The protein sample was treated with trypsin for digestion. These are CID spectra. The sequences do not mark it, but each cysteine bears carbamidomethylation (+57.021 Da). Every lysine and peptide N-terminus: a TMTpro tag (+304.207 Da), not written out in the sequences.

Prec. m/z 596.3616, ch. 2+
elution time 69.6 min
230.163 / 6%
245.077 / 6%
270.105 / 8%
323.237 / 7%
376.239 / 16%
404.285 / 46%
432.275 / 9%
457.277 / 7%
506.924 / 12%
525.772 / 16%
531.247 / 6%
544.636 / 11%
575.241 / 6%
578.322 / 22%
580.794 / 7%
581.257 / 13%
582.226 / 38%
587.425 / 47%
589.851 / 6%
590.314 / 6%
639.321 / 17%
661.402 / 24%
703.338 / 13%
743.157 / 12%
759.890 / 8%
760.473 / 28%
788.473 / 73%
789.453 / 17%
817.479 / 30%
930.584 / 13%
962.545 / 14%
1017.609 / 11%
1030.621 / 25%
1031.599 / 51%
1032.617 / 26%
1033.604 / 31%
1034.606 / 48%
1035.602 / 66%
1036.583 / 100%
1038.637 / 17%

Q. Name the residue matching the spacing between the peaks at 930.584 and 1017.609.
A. It works out to 87.025, which fits serine (S) (residue mass 87.032).

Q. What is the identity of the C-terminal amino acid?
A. The residue is arginine (R).

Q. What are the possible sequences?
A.
#1 VWAVGLSR	0.99

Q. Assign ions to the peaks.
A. b1 = 404.285, b3 = 661.402, b4 = 760.473, b6 = 930.584, b7 = 1017.609

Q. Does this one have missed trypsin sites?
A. Zero.

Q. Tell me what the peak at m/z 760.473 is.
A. m/z 760.473 is identified as b4, representing the first 4 residues (VWAV), charge 1+.

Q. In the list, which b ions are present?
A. b1, b3, b4, b6 and b7.